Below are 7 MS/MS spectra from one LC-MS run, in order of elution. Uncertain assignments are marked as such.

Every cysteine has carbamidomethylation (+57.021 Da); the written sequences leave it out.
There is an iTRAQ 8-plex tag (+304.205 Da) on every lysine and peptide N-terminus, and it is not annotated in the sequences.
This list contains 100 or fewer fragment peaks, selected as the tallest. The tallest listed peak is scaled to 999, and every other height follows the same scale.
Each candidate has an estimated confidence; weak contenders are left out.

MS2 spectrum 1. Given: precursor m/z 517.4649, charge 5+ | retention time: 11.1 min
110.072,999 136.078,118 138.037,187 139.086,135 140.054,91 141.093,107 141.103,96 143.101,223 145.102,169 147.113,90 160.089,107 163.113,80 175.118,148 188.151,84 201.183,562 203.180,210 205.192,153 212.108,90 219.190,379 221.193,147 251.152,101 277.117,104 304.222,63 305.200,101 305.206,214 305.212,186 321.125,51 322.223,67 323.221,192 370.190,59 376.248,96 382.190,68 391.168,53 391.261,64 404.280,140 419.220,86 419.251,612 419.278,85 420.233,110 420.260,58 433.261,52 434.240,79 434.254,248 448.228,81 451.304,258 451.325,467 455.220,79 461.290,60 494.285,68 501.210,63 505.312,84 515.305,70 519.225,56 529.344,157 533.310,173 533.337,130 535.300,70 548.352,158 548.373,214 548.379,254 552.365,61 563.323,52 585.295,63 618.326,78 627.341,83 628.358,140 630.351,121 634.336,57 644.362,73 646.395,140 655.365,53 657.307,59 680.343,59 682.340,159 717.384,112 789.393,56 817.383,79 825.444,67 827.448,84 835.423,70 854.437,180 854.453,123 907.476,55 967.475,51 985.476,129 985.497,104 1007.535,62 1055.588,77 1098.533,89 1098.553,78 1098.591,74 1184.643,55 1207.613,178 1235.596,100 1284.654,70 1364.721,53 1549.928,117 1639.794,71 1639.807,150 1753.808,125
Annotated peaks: 451.325 y1 +K | 548.373 y2 +P | 419.251 b1 +N | 630.351 b3 +PN | 717.384 b4 +S | 854.437 b5 +H | 985.476 b6 +M | 1098.553 b7 +L | 618.326 b8^2 +H | 682.340 b9^2 +Q | 1639.794 b11 +FE | 1753.808 b12 +N | 585.295 b12^3 | 1055.588 y7-H2O | 967.475 b6-H2O | 391.261 a1 | 382.190 int HML | 110.072 immonium H | 305.212 whole tag
Sequences that fit:
1. NPNSHMLHQFENPANPK: 99%
Mass error: -15.2 ppm; Bond coverage: 12 of 16; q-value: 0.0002

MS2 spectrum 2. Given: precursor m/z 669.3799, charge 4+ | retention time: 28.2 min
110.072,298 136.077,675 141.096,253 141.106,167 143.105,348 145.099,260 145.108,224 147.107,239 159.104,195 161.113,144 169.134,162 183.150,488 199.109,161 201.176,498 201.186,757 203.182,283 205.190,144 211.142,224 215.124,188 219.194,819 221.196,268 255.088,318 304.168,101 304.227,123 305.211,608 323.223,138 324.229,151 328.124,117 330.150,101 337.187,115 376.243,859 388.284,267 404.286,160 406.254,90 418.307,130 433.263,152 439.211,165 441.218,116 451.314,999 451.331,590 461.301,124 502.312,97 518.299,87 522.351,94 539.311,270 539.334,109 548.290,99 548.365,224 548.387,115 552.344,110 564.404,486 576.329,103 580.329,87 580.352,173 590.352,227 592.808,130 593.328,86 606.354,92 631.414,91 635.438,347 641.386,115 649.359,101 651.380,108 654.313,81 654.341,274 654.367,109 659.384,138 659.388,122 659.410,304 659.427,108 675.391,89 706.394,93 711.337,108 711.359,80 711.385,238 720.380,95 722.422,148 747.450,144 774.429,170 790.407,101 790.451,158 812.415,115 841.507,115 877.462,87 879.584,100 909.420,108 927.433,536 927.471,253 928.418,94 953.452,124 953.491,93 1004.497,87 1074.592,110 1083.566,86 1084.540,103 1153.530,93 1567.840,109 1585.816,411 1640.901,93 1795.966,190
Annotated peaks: 451.314 y1 +K | 564.404 y2 +I | 635.438 y3 +A | 376.243 b1 +A | 539.311 b2 +Y | 654.341 b3 +D | 711.359 b4 +G | 812.415 b5 +T | 927.433 b6 +D | 1153.530 b8 +PE | 1585.816 b9 +K | 1795.966 b11 +PL | 909.420 b6-H2O | 1567.840 b9-H2O | 324.229 int PLL | 774.429 int DPEK | 136.077 immonium Y | 305.211 whole tag
Sequences that fit:
1. AYDGTDPEKPLLMAIK: 99%
Mass error: -10.3 ppm; Bond coverage: 12 of 15; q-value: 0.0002

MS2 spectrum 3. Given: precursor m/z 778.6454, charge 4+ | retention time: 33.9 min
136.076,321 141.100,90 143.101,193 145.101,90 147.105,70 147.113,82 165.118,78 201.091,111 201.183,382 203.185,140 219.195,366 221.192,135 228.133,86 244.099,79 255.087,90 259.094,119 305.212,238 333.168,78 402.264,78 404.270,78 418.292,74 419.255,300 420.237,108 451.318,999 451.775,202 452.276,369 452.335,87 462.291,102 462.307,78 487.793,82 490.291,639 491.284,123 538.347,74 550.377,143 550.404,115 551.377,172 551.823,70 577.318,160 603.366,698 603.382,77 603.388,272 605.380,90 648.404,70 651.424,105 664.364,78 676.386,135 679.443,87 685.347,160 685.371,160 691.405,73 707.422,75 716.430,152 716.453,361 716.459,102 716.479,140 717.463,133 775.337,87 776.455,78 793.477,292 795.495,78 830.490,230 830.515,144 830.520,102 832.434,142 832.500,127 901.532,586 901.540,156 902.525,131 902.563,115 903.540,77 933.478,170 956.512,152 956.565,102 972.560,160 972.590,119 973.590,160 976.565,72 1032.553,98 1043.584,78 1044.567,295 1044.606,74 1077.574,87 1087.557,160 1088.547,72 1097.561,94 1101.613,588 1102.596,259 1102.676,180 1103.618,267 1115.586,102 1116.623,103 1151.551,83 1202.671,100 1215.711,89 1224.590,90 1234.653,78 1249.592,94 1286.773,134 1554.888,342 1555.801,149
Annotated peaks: 685.371 y6 | 832.434 y7 +F | 1224.590 y11 | 577.318 b3 +GTN | 676.386 b4 +V | 933.478 b6 +QE | 136.076 immonium Y
Sequences that fit:
1. GTNVQEGEAGGITQQIGATYFPADNIR: 60%

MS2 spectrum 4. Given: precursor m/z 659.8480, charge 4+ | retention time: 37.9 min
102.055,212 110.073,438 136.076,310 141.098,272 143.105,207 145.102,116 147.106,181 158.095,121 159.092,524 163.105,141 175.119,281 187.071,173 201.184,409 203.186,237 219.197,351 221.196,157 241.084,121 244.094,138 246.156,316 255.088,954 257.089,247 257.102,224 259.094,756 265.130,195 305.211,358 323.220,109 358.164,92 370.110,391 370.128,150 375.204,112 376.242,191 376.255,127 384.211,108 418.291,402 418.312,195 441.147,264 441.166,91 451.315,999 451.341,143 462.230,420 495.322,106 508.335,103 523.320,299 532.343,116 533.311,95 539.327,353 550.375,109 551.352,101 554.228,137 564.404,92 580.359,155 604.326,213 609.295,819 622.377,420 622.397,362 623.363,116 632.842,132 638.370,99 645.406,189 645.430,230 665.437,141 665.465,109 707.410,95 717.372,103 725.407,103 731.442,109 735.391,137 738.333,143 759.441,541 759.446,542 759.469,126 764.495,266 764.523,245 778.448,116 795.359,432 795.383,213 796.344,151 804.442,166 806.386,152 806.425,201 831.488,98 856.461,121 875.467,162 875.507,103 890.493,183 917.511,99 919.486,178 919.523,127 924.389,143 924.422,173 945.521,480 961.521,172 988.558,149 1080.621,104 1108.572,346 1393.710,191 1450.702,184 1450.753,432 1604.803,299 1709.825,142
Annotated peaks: 175.119 y1 +R | 539.327 y5 | 804.442 y7 +QH | 875.467 y8 +A | 988.558 y9 +L | 1604.803 y14 | 418.291 b1 +L | 533.311 b2 +D | 735.391 b4 +DS | 806.425 b5 +A | 919.486 b6 +L | 158.095 y1-NH3 | 717.372 b4-H2O | 102.055 immonium E | 110.073 immonium H | 305.211 whole tag
Sequences that fit:
1. LDDSALIPEDQFLAQHPGPLR: 90%
Mass error: -10.8 ppm; Bond coverage: 11 of 20; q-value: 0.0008
Likely also present: AFVHWYVGEGMEEGEFSEAR/4 at m/z 659.31, with 246.156 y2 | 462.230 y4 | 609.295 y5 | 622.377 b3 | 738.333 y6 | 759.441 b4 | 795.359 y7 | 945.521 b5 | 1108.572 b6 | 1393.710 b9

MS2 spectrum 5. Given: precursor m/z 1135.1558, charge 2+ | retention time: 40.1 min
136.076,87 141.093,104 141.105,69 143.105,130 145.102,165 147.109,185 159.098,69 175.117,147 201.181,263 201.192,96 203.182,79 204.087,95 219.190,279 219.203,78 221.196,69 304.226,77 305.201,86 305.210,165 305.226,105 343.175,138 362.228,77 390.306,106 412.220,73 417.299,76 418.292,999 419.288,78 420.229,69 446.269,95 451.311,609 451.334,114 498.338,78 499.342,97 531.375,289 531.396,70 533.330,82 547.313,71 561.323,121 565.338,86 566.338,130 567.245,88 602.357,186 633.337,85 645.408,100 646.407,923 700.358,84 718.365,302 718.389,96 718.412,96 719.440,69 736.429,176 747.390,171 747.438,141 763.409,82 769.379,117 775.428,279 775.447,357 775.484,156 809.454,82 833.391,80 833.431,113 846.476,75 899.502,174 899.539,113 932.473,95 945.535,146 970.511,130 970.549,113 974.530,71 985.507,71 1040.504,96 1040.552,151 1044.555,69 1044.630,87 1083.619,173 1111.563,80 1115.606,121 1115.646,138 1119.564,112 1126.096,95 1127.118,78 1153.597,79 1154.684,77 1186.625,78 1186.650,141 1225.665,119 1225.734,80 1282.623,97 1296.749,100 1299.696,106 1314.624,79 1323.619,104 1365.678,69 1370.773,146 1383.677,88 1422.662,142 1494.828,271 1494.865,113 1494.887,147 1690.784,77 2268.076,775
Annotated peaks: 451.311 y1 +K | 566.338 y2 +D | 899.502 y5 +YGL | 970.549 y6 +A | 1083.619 y7 +I | 418.292 b1 +I | 531.375 b2 +I | 747.438 b4 +SE | 945.535 b6 +PT | 1115.646 b8 +VA | 136.076 immonium Y | 305.210 whole tag
Sequences that fit:
1. IISEPTVAAIAYGLDK: 95%
Mass error: -9.7 ppm; Bond coverage: 10 of 15; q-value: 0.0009

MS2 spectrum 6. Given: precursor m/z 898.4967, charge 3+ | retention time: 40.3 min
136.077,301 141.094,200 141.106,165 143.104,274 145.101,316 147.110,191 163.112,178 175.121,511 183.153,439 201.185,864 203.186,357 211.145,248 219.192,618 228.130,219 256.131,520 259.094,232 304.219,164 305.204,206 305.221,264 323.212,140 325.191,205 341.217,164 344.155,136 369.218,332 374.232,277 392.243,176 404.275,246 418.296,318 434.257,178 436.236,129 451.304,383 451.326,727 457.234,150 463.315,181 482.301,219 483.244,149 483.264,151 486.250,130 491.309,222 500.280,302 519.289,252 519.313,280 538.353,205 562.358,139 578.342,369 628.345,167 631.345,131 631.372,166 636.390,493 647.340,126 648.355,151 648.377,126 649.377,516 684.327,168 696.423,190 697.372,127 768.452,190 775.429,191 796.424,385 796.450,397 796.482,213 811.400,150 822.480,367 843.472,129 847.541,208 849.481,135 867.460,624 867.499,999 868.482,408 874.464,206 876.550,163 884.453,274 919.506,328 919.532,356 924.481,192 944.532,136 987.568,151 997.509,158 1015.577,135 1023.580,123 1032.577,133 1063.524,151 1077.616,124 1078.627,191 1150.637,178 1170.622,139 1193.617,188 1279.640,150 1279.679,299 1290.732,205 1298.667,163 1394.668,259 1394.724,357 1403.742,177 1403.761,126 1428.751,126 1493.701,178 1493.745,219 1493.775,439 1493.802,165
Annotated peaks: 451.326 y1 +K | 636.390 y3 +GQ | 822.480 y4 +W | 919.532 y5 +P | 1193.617 y7 +NC | 1403.742 y9 +PI | 392.243 b1 +S | 491.309 b2 +V | 578.342 b3 +S | 649.377 b4 +A | 796.450 b5 +F | 867.499 b6 +A | 1077.616 b8 +PI | 1290.732 b10 +VN | 562.358 y2-NH3 | 631.372 b4-H2O | 849.481 b6-H2O | 463.315 a2 | 768.452 a5
Sequences that fit:
1. SVSAFAPIVNPINCPWGQK: 99%
Mass error: +2.3 ppm; Bond coverage: 13 of 18; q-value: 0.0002

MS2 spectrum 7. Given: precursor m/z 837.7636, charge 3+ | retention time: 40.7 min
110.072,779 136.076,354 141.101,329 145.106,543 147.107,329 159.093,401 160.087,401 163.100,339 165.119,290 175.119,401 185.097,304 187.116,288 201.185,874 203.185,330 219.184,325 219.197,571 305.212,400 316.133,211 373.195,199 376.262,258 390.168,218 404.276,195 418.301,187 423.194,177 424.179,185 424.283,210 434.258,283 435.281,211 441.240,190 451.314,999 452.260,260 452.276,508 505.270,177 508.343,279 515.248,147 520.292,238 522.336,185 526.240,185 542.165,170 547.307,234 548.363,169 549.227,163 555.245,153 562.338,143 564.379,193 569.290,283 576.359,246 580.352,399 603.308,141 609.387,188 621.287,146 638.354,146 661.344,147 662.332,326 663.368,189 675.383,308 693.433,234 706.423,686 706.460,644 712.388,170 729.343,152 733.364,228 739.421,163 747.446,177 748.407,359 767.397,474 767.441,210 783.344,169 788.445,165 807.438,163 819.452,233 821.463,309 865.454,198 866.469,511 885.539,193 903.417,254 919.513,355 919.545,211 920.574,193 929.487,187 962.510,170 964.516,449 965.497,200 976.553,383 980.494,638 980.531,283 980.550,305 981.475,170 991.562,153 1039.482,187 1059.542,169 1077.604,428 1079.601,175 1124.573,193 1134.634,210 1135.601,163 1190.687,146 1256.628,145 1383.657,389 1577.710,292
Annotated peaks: 451.314 y1 +K | 508.343 y2 +G | 609.387 y3 +T | 706.423 y4 +P | 821.463 y5 +D | 991.562 y7 +GI | 452.276 b1 +F | 638.354 b2 +W | 767.397 b3 +E | 866.469 b4 +V | 1383.657 b8 | 1577.710 b10 +HG | 903.417 b12^2 +ID | 424.283 a1 | 423.194 int HGID | 542.165 int CDEH | 110.072 immonium H | 159.093 immonium W | 305.212 whole tag
Sequences that fit:
1. FWEVICDEHGIDPTGK: 99%
Mass error: -1.4 ppm; Bond coverage: 12 of 15; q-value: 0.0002

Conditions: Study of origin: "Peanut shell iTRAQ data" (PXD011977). This sample is of Arachis hypogaea origin. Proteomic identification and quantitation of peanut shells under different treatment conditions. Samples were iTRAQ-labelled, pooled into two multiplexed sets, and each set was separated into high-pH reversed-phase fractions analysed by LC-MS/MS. Recorded for this sample: run type: fraction series; material: shell; extract: high-pH reversed-phase peptide fraction; itraq channels: mixed treatment conditions. The peptides result from digestion with trypsin. Measurements were performed with TripleTOF 5600 as the instrument.